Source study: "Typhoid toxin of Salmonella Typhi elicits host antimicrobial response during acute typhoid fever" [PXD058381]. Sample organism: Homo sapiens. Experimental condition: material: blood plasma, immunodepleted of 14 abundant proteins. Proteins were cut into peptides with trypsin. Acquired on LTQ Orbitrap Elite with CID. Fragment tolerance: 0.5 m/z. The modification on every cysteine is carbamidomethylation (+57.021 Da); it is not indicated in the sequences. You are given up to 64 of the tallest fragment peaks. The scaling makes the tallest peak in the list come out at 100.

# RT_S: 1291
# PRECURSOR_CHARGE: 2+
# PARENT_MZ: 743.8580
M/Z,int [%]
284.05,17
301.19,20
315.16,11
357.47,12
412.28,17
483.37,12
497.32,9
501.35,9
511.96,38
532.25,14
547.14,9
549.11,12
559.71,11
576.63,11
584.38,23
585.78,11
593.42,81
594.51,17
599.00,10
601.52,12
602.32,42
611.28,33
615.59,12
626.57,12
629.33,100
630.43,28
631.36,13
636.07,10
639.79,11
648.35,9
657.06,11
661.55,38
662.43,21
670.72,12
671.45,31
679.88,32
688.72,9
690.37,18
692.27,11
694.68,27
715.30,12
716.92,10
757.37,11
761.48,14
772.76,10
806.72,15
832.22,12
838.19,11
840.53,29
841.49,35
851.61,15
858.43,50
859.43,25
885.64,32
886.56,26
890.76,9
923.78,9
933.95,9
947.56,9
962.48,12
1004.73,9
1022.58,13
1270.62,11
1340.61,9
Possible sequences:
* (fo)-GTDYHKQPWQAK, likely
Precursor neutral mass: 1485.701 Da
Fragment annotation: 532.25 = y4+; 629.33 = y5+; 757.37 = y6+; 885.64 = y7+; 1022.58 = y8+; 511.96 = y8++; 593.42 = y9++; 602.32 = b5+; 858.43 = b7+; 1340.61 = b11+; 611.28 = y5-H2O+; 284.05 = b3-H2O+; 584.38 = b5-H2O+; 840.53 = b7-H2O+; 841.49 = b7-NH3+; 630.43 = y5+ isotope; 859.43 = b7+ isotope